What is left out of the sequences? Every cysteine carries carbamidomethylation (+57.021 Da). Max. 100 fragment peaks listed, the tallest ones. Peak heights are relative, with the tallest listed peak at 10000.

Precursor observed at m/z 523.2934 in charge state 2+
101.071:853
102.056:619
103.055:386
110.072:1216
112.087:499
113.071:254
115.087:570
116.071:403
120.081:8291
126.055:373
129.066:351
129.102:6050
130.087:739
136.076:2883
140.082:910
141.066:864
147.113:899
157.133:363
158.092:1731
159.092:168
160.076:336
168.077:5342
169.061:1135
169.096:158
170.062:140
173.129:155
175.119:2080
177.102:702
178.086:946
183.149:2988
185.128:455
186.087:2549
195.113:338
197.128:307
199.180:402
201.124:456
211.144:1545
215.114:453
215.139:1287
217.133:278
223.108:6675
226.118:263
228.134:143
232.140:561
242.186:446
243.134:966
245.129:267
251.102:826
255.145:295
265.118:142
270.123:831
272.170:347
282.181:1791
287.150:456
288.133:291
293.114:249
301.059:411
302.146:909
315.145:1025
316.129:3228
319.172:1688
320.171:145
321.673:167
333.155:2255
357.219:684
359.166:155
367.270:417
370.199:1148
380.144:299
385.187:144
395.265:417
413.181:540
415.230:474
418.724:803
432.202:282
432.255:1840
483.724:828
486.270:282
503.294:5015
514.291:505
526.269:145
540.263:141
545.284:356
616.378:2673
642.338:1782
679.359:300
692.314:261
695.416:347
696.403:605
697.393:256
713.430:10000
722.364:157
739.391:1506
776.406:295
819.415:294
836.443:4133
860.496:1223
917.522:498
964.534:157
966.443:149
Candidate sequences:
1. QGFPLALSGR	secure
Modified residues: none
Theoretical neutral mass: 1044.5716 Da
Mass error: +0.6 ppm
Protein: Probable ATP-dependent RNA helicase DDX17 (DDX17, Q92841)
Residues: 200-209
Taxon: Homo sapiens
Precursor neutral mass: 1044.572 Da
Residues whose order the peaks leave open: none
Peak assignments: 175.119 y1; 232.140 y2; 319.172 y3; 432.255 y4; 503.294 y5; 616.378 y6; 713.430 y7; 357.219 y7 2+; 860.496 y8; 917.522 y9; 186.087 b2; 333.155 b3; 215.114 y2-NH3; 302.146 y3-NH3; 415.230 y4-NH3; 486.270 y5-NH3; 695.416 y7-H2O; 696.403 y7-NH3; 168.077 b2-H2O; 169.061 b2-NH3; 315.145 b3-H2O; 316.129 b3-NH3; 413.181 b4-NH3; 526.269 b5-NH3; 101.071 a1; 158.092 a2; 514.291 p-H2O 2+; 157.133 int LA-CO; 173.129 int LS-CO; 183.149 int PL-CO; 185.128 int LA; 201.124 int LS; 211.144 int PL; 217.133 int FP-CO; 245.129 int FP; 282.181 int PLA; 395.265 int PLAL; 112.087 immonium R-NH3; 120.081 immonium F

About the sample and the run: The specimen is from Homo sapiens. The sample: material: peripheral blood mononuclear cells; treatment: untreated control; extract: nuclear proteins; method: Q Exactive LC-MS/MS. Fragmentation type: HCD.